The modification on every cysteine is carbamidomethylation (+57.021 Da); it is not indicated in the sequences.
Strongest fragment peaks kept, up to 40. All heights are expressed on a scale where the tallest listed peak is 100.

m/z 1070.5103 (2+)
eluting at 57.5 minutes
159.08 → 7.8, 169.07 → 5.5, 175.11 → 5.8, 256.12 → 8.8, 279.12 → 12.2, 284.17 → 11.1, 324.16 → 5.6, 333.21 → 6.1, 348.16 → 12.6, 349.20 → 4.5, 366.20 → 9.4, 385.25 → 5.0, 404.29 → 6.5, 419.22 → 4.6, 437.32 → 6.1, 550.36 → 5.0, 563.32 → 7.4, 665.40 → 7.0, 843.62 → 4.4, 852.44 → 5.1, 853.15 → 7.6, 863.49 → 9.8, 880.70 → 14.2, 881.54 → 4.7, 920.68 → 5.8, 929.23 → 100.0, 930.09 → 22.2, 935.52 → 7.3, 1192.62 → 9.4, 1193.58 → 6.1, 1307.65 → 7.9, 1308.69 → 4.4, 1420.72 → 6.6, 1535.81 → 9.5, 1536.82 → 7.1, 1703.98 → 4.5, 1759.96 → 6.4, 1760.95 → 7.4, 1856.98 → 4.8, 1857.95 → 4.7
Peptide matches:
- PWPPELLDAADKEDQMER (99%)
Elemental formula: C93H142N24O32S
Error: +5.5 ppm
Protein: Acetyl-CoA carboxylase, putative (Tb08.10K10.720, Q57YR7)
Protein's organism: Trypanosoma brucei
Observed mass: 2139.006 Da
Order taken from the database: P1-W2, P4-L6, A9-D11, K12-D14, Q15-E17
What each peak is:
159.08 → 7.8 imm(W), 169.07 → 5.5 n/a, 175.11 → 5.8 y1, 256.12 → 8.8 a2, 279.12 → 12.2 n/a, 284.17 → 11.1 b2, 324.16 → 5.6 n/a, 333.21 → 6.1 n/a, 348.16 → 12.6 n/a, 349.20 → 4.5 n/a, 366.20 → 9.4 n/a, 385.25 → 5.0 n/a, 404.29 → 6.5 n/a, 419.22 → 4.6 n/a, 437.32 → 6.1 n/a, 550.36 → 5.0 n/a, 563.32 → 7.4 y4, 665.40 → 7.0 n/a, 843.62 → 4.4 n/a, 852.44 → 5.1 n/a, 853.15 → 7.6 n/a, 863.49 → 9.8 n/a, 880.70 → 14.2 y15++, 881.54 → 4.7 n/a, 920.68 → 5.8 n/a, 929.23 → 100.0 y16++, 930.09 → 22.2 n/a, 935.52 → 7.3 y7, 1192.62 → 9.4 y10, 1193.58 → 6.1 y10 13C, 1307.65 → 7.9 y11, 1308.69 → 4.4 y11 13C, 1420.72 → 6.6 y12, 1535.81 → 9.5 n/a, 1536.82 → 7.1 n/a, 1703.98 → 4.5 n/a, 1759.96 → 6.4 y15, 1760.95 → 7.4 y15 13C, 1856.98 → 4.8 y16, 1857.95 → 4.7 y16 13C

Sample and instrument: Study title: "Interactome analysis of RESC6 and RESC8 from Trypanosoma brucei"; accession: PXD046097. The sample was taken from Trypanosoma brucei. Sample conditions: strain: procyclic form 29-13; material: mitochondrial extract; extract: streptavidin pulldown of biotinylated proteins; genotype: RESC8-TurboID, RESC14 RNAi. Digestion enzyme: trypsin. The measurements used Orbitrap Fusion Lumos as the mass spectrometer and HCD for fragmentation. Fragment masses are of low resolution, good to about 0.5 m/z.